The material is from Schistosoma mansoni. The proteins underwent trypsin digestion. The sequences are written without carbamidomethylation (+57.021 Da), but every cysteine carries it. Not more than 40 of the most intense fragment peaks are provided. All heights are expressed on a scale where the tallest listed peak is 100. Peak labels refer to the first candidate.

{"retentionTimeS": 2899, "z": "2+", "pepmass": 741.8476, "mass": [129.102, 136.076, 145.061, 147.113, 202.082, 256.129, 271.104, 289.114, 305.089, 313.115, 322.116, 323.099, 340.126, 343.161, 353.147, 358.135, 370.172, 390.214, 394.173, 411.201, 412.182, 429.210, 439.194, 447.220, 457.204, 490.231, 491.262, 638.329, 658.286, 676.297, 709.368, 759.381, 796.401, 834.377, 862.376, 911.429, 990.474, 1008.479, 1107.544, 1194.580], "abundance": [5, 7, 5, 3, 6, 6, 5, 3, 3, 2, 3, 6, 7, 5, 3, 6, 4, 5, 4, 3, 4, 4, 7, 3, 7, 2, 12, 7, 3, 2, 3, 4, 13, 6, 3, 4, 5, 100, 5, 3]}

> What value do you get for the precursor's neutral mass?
The neutral mass is 1481.681 Da, from (m/z − 1.00728) × 2.

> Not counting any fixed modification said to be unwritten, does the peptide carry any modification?
No, none.

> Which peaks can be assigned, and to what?
1008.479: y9; 796.401: y7; 491.262: y4; 457.204: b6-H2O; 638.329: y5; 202.082: b3; 358.135: b5-H2O; 145.061: b2; 390.214: y3; 990.474: y9-H2O; 1107.544: y10; 271.104: b4-H2O; 129.102: y1-H2O; 911.429: y8; 289.114: b4; 147.113: y1; 1194.580: y11; 709.368: y6

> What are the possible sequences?
SGGSSVPDSAFTGWK (99%)

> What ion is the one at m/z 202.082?
The peak at m/z 202.082 belongs to b3, i.e. the first 3 residues (SGG), charge 1+.

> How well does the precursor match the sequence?
The error is +1.3 ppm, given a calculated m/z of 741.8466.